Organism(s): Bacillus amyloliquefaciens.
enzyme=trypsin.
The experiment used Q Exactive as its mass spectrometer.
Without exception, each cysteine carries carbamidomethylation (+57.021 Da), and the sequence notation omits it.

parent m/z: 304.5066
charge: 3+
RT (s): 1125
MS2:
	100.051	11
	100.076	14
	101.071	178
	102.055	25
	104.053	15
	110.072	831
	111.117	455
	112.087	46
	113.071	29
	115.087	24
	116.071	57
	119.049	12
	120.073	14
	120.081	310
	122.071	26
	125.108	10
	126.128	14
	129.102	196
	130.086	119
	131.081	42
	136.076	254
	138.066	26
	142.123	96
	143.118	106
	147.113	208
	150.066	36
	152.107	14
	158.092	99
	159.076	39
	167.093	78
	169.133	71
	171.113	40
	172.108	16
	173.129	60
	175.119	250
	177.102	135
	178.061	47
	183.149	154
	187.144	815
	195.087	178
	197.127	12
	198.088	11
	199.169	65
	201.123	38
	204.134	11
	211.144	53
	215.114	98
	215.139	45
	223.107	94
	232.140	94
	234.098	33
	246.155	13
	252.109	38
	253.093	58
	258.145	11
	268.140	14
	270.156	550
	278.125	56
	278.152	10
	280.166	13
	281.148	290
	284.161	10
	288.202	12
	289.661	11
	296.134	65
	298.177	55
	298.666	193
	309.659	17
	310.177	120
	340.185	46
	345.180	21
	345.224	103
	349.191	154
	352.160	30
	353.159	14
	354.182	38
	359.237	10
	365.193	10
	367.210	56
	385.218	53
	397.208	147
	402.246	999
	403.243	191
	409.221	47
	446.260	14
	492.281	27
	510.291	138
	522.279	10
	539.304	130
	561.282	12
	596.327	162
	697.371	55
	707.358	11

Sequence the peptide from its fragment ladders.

From precursor m/z 304.5066 and charge 3+, the neutral mass comes to 910.498 Da.

y series | from C-terminus | start H2O + H+ (19.018):
y1 175.119: +156.101 = R
y2 232.140: +57.021 = G
y3 345.224: +113.084 = L/I
y4 402.246: +57.022 = G
y5 539.304: +137.058 = H
y6 596.327: +57.023 = G
y7 697.371: +101.044 = T
From the final y ion to the whole peptide (MH+): 214.13 = a gap, perhaps L/I + T

That gives {214.13}TGHGLGR; these steps do not settle the rest. L stands for leucine or isoleucine, which have the same mass.

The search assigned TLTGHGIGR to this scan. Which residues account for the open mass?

214.13 Da is TL, whose residues add up to 214.132.
Whole peptide: calculated 910.498 Da, measured 910.498.

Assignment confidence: 99%
Peak assignments: y1 = 175.119 | y2 = 232.140 | y3 = 345.224 | y4 = 402.246 | y5 = 539.304 | y5++ = 270.156 | y6 = 596.327 | y6++ = 298.666 | y7 = 697.371 | y7++ = 349.191 | b2 = 215.139 | y1-NH3 = 158.092 | y2-NH3 = 215.114 | y4-NH3 = 385.218 | y5-NH3 = 522.279 | y7-H2O++ = 340.185 | b2-H2O = 197.127 | b3-H2O = 298.177 | a2 = 187.144 | int(TG-CO) = 131.081 | int(GI-CO) = 143.118 | int(TG) = 159.076 | int(GH-CO) = 167.093 | int(GI) = 171.113 | int(GH) = 195.087 | int(GHG) = 252.109 | int(TGH-H2O) = 278.125 | int(TGH) = 296.134 | int(TGHG) = 353.159 | int(GHGI) = 365.193 | int(LTGH) = 409.221 | imm(H) = 110.072 | imm(R-NH3) = 112.087